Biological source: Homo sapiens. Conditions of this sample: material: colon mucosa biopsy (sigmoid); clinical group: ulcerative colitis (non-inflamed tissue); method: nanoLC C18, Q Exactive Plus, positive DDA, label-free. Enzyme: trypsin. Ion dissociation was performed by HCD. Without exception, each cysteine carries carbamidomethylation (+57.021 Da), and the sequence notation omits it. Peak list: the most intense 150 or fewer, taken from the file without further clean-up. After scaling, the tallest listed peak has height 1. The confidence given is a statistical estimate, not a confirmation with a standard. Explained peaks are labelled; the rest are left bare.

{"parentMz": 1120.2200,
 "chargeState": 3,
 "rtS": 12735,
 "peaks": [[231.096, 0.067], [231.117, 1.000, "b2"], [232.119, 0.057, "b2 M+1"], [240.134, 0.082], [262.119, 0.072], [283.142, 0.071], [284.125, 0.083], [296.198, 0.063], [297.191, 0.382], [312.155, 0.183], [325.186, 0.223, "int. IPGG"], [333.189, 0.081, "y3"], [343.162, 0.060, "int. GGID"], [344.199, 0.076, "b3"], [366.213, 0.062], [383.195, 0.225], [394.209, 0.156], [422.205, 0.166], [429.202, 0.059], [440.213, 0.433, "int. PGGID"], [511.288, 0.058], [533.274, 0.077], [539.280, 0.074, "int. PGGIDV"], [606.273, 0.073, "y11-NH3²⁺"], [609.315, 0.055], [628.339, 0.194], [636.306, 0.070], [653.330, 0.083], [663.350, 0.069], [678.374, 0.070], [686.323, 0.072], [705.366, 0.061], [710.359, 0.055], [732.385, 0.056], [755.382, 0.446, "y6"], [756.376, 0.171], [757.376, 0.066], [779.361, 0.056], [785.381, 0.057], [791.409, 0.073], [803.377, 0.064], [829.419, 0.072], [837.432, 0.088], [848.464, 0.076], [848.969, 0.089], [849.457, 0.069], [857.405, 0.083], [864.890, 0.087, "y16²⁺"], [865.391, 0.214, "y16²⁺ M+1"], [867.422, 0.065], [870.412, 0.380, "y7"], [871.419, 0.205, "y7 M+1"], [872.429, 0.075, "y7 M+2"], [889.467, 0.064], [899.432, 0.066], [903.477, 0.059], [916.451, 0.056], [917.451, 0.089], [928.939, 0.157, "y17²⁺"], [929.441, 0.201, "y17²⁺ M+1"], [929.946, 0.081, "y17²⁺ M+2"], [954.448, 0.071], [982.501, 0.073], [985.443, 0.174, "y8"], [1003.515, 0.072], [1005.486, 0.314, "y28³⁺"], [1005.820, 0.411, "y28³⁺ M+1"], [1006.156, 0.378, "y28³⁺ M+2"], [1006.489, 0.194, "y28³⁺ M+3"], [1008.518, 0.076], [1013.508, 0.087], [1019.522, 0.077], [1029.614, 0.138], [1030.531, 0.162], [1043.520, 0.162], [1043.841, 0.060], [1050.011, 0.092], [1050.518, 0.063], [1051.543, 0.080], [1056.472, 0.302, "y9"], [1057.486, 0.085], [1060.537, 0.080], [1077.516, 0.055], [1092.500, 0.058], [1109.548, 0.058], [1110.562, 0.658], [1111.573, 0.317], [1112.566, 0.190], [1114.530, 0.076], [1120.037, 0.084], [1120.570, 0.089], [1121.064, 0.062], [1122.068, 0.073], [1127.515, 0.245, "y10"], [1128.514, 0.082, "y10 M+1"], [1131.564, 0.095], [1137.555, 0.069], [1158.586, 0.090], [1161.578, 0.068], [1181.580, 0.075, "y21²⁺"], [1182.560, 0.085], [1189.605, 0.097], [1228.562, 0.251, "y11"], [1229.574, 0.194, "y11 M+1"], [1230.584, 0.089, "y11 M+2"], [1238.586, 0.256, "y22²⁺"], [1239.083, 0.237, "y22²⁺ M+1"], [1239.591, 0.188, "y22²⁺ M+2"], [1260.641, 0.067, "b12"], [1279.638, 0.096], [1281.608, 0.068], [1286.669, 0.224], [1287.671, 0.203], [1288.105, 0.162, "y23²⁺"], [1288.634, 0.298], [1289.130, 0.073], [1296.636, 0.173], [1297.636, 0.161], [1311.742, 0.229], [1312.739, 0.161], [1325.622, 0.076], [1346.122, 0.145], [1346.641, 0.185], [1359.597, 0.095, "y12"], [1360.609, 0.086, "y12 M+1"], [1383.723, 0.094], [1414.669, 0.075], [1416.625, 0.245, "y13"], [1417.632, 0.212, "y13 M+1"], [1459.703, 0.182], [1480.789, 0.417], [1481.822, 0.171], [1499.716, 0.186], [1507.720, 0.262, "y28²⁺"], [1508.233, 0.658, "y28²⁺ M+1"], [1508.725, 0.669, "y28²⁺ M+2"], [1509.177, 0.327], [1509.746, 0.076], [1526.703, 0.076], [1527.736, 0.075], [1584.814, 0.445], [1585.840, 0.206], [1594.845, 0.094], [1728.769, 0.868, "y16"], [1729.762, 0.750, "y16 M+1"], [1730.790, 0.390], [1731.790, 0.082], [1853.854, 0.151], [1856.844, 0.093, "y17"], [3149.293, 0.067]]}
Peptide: MVIPGGIDVNTYLQKPSQGMTAADDFFQGTR picked at isotope +1 90%
Chemical formula: C147H229N39O47S2 | Calculated mass: 3356.6169 Da | Matched intensity: 47% | Bonds covered: 17 of 30 | Source protein: Dihydropyrimidinase-related protein 1 (CRMP1, Q14194) | Taxon: Homo sapiens | Precursor neutral mass: 3357.638 Da (M+1 peak)